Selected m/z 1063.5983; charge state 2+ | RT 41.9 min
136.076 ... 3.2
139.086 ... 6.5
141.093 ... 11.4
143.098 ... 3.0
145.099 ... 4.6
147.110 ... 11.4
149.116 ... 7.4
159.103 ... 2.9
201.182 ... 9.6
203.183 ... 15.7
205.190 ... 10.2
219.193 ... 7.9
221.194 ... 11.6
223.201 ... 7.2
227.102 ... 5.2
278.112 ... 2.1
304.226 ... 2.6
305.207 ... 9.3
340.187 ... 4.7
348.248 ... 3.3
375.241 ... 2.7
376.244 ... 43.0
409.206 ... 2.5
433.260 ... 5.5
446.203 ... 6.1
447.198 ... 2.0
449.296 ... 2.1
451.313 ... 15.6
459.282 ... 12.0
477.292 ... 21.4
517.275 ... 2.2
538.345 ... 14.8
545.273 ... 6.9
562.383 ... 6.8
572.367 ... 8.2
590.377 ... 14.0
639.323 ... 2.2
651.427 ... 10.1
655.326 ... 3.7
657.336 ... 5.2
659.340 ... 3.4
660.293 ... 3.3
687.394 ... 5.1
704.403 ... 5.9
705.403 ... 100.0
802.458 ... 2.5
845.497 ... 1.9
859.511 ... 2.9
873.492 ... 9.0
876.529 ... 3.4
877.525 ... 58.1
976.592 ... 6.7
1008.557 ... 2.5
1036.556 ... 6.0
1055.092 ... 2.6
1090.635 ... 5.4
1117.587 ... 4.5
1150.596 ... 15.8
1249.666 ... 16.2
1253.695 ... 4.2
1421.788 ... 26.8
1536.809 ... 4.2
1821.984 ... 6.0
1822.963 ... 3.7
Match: (+304.21)-ATIDPAYNVPELSK(+304.21) (99%)
Calculated monoisotopic mass: 2125.1880 Da | Precursor mass error: -2.8 ppm | Explained intensity: 71% | Cleavages seen: 12 of 13 | Residues whose order the peaks leave open: P10-E11
Explained peaks:
136.076 ... 3.2 imm. Y
139.086 ... 6.5 n/a
141.093 ... 11.4 n/a
143.098 ... 3.0 n/a
145.099 ... 4.6 n/a
147.110 ... 11.4 n/a
149.116 ... 7.4 n/a
159.103 ... 2.9 n/a
201.182 ... 9.6 n/a
203.183 ... 15.7 n/a
205.190 ... 10.2 n/a
219.193 ... 7.9 n/a
221.194 ... 11.6 n/a
223.201 ... 7.2 n/a
227.102 ... 5.2 int PE
278.112 ... 2.1 int YN
304.226 ... 2.6 n/a
305.207 ... 9.3 n/a
340.187 ... 4.7 int PEL
348.248 ... 3.3 a1
375.241 ... 2.7 n/a
376.244 ... 43.0 b1
409.206 ... 2.5 n/a
433.260 ... 5.5 n/a
446.203 ... 6.1 int PAYN
447.198 ... 2.0 n/a
449.296 ... 2.1 a2
451.313 ... 15.6 y1
459.282 ... 12.0 b2-H2O
477.292 ... 21.4 b2
517.275 ... 2.2 n/a
538.345 ... 14.8 y2
545.273 ... 6.9 n/a
562.383 ... 6.8 a3
572.367 ... 8.2 b3-H2O
590.377 ... 14.0 b3
639.323 ... 2.2 n/a
651.427 ... 10.1 y3
655.326 ... 3.7 n/a
657.336 ... 5.2 n/a
659.340 ... 3.4 n/a
660.293 ... 3.3 n/a
687.394 ... 5.1 b4-H2O
704.403 ... 5.9 n/a
705.403 ... 100.0 b4
802.458 ... 2.5 b5
845.497 ... 1.9 a6
859.511 ... 2.9 y5-H2O
873.492 ... 9.0 b6
876.529 ... 3.4 n/a
877.525 ... 58.1 y5
976.592 ... 6.7 y6
1008.557 ... 2.5 a7
1036.556 ... 6.0 b7
1055.092 ... 2.6 prec-NH3(2+)
1090.635 ... 5.4 y7
1117.587 ... 4.5 n/a
1150.596 ... 15.8 b8
1249.666 ... 16.2 b9
1253.695 ... 4.2 y8
1421.788 ... 26.8 y10
1536.809 ... 4.2 y11
1821.984 ... 6.0 n/a
1822.963 ... 3.7 n/a

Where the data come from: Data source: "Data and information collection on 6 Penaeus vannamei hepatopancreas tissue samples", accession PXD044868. The sample was prepared from Penaeus vannamei. Sample details: material: hepatopancreas; treatment: white spot syndrome virus infection; time: 12 h post infection. Digestion protease: trypsin. Source instrument: Q Exactive HF.